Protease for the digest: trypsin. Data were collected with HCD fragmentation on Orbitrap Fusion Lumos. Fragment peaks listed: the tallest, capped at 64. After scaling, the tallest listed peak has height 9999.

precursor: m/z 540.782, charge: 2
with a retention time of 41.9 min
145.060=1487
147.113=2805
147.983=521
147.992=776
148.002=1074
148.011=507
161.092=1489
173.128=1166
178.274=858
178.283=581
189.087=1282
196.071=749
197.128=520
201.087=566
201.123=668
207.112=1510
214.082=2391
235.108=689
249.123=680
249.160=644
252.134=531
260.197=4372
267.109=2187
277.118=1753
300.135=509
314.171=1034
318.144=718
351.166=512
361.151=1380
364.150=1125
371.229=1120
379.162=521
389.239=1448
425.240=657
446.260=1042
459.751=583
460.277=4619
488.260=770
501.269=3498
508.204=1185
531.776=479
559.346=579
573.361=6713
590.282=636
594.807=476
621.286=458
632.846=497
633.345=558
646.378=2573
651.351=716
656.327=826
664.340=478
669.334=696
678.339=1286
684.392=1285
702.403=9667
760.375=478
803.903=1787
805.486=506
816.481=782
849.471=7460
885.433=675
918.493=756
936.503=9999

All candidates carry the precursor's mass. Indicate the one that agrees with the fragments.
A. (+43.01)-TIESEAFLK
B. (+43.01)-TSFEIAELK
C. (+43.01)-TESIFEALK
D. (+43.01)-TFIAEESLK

(+43.01)-TSFEIAELK, candidate B. The counts of b and y ions that match are 4 for A, 13 for B, 6 for C and 4 for D.

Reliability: 0.90
Ion assignments:
- b1, 145.060
- y1, 147.113
- internal AE, 201.087
- internal SF-CO, 207.112
- b2-H2O, 214.082
- internal SF, 235.108
- internal FE-CO, 249.123
- y2, 260.197
- internal FE, 277.118
- internal EIA, 314.171
- a3, 351.166
- b3-H2O, 361.151
- internal SFE, 364.150
- y3-H2O, 371.229
- b3, 379.162
- y3, 389.239
- y7^2, 425.240
- y8-H2O^2, 459.751
- y4, 460.277
- b4, 508.204
- precursor-H2O^2, 531.776
- y5, 573.361
- b5, 621.286
- y6-H2O, 684.392
- y6, 702.403
- y7, 849.471
- y8-H2O, 918.493
- y8, 936.503